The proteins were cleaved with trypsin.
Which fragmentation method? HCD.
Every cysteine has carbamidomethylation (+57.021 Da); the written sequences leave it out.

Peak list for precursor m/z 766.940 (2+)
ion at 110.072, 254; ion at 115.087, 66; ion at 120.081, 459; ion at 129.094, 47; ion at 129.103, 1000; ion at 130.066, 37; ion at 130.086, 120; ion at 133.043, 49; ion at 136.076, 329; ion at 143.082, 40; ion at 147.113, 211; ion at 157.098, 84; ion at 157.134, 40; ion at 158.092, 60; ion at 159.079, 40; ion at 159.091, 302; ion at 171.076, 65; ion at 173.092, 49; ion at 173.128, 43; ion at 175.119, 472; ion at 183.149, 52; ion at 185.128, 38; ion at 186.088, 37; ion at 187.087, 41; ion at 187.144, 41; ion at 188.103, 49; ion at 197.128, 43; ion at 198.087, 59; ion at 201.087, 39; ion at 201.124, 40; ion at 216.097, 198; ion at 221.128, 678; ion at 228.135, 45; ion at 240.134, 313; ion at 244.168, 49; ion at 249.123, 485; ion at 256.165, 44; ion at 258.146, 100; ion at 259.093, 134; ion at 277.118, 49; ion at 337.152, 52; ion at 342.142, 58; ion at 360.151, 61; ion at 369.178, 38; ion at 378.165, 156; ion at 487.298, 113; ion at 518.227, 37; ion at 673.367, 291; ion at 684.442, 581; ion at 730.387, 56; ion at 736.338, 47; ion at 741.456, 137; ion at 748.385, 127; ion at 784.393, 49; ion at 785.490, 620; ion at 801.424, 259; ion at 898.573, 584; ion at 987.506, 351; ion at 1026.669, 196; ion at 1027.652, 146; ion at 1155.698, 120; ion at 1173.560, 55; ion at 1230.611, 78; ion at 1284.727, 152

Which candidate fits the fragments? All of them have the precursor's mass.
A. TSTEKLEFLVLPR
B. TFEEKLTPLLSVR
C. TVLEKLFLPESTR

TFEEKLTPLLSVR, choice B. Ion types: b and y; matched: 1 for A, 10 for B and 3 for C.

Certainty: very high, 99%
Ions assigned:
- 120.081: Imm-F
- 158.092: y(1)-NH3
- 173.128: LS-CO internal
- 175.119: y(1)
- 201.124: LS internal
- 221.128: a(2)
- 240.134: EK-H2O internal
- 249.123: b(2)
- 258.146: EK internal
- 259.093: EE internal
- 277.118: FE internal
- 360.151: b(3)-H2O
- 378.165: b(3)
- 684.442: y(6)
- 730.387: b(6)-H2O
- 748.385: b(6)
- 785.490: y(7)
- 898.573: y(8)
- 1026.669: y(9)
- 1155.698: y(10)
- 1284.727: y(11)
Looks chimeric with: NTSGWWQGELQAR (2+, m/z 766.87): b(2) 216.097, y(4) 487.298, y(6) 673.367, y(7) 801.424, y(8) 987.506